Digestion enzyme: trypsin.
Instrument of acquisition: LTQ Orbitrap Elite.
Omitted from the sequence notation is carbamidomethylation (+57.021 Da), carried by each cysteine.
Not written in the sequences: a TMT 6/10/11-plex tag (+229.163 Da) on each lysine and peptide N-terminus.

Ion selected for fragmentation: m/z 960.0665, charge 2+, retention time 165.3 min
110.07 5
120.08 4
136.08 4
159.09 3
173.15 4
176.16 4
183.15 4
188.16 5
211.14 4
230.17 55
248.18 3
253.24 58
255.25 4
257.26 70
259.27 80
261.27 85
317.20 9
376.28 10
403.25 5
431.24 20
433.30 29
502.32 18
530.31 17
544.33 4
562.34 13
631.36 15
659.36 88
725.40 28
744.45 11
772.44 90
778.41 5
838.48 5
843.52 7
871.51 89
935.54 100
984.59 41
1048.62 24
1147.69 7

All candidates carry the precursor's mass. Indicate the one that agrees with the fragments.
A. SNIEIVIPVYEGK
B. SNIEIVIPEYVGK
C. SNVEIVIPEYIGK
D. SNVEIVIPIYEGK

The answer is D, SNVEIVIPIYEGK. Ion types: b and y; matched: 7 for A, 5 for B, 13 for C and 15 for D.

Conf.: 99%
Matched peaks: 376.28 -> y1, 433.30 -> y2, 562.34 -> y3, 725.40 -> y4, 838.48 -> y5, 935.54 -> y6, 1048.62 -> y7, 1147.69 -> y8, 317.20 -> b1, 431.24 -> b2, 530.31 -> b3, 659.36 -> b4, 772.44 -> b5, 871.51 -> b6, 984.59 -> b7, 544.33 -> y3-H2O, 403.25 -> a2, 502.32 -> a3, 631.36 -> a4, 744.45 -> a5, 843.52 -> a6, 183.15 -> int(IP-CO), 211.14 -> int(IP), 136.08 -> immonium Y, 230.17 -> whole tag